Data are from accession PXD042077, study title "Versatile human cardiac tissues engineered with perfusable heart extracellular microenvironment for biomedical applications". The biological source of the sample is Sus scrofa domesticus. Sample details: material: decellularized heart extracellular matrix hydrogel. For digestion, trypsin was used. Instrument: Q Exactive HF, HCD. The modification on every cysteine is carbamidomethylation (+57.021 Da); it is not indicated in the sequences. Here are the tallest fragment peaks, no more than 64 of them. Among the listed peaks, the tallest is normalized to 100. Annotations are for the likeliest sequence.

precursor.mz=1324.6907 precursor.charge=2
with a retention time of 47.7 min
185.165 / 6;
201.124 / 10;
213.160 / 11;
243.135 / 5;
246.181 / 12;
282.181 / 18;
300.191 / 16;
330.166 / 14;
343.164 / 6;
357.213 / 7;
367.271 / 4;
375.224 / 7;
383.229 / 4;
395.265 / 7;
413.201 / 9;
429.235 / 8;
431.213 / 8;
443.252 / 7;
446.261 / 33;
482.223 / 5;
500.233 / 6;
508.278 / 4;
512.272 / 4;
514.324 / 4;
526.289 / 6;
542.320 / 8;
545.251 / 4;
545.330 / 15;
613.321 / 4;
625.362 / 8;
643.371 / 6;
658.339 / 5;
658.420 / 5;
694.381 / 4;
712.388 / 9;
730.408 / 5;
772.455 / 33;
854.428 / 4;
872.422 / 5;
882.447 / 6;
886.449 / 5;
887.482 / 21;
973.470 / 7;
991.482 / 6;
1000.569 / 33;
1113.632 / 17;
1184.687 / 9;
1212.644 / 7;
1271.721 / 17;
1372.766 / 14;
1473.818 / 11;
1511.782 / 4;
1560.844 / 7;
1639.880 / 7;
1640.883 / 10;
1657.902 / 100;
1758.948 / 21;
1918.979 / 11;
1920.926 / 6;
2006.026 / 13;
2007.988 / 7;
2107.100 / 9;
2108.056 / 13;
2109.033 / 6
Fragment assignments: 246.181 y2+ | 375.224 y3+ | 446.261 y4+ | 545.330 y5+ | 658.420 y6+ | 772.455 y7+ | 887.482 y8+ | 1000.569 y9+ | 1184.687 y11+ | 1271.721 y12+ | 1372.766 y13+ | 1473.818 y14+ | 1560.844 y15+ | 1657.902 y16+ | 1758.948 y17+ | 1918.979 y18+ | 2006.026 y19+ | 213.160 b2+ | 300.191 b3+ | 542.320 b5+ | 643.371 b6+ | 730.408 b7+ | 991.482 b9+ | 357.213 y3-H2O+ | 429.235 y4-NH3+ | 1639.880 y16-H2O+ | 1640.883 y16-NH3+ | 282.181 b3-H2O+ | 395.265 b4-H2O+ | 625.362 b6-H2O+ | 712.388 b7-H2O+ | 872.422 b8-H2O+ | 973.470 b9-H2O+ | 185.165 a2+ | 514.324 a5+ | 201.124 internal SL | 243.135 internal LE | 330.166 internal SLE | 343.164 internal LDN | 431.213 internal SLET
Hits:
#1 LVSLETSCTPSTTSAILDNLVAEVK (firm, 99%)
PTMs: only the fixed ones | Monoisotopic mass: 2647.3626 Da | Share of listed intensity explained: 78% | Bond coverage: 20 of 24 | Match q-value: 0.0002 | Measured neutral mass: 2647.367 Da | Order not shown by the fragments: L1-V2, L4-E5, A15-I16, V24-K25